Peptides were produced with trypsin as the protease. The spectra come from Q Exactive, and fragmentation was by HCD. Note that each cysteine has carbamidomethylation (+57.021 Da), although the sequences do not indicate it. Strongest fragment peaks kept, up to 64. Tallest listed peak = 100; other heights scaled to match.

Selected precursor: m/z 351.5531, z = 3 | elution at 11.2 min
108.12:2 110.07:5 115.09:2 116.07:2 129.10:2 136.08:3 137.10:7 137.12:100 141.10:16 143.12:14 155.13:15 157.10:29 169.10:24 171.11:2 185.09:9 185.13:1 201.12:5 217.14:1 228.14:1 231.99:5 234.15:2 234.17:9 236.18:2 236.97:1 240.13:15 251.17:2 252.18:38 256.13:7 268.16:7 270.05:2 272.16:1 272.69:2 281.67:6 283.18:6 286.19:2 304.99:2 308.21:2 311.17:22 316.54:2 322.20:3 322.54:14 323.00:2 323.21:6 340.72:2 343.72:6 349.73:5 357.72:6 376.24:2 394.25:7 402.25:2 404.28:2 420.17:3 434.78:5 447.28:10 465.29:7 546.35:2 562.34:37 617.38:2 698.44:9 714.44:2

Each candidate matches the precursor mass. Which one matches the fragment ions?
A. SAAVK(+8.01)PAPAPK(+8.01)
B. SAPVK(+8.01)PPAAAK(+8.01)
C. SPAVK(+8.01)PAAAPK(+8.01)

Candidate C, SPAVK(+8.01)PAAAPK(+8.01). Series b and y, matched ions: 6 for A, 7 for B and 12 for C.

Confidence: 99%
Fragment annotation: y1-H2O at 137.12, y1 at 155.13, a2 at 157.10, b2 at 185.09, a3 at 228.14, y2-H2O at 234.17, PAA internal at 240.13, y2 at 252.18, b3 at 256.13, PAV internal at 268.16, y6++ at 281.67, PAAA internal at 311.17, y10+++ at 322.54, y3 at 323.21, y7++ at 349.73, y4-H2O at 376.24, y4 at 394.25, PAVK(+8.01) internal at 404.28, y9++ at 434.78, y5 at 465.29, y6 at 562.34, y7 at 698.44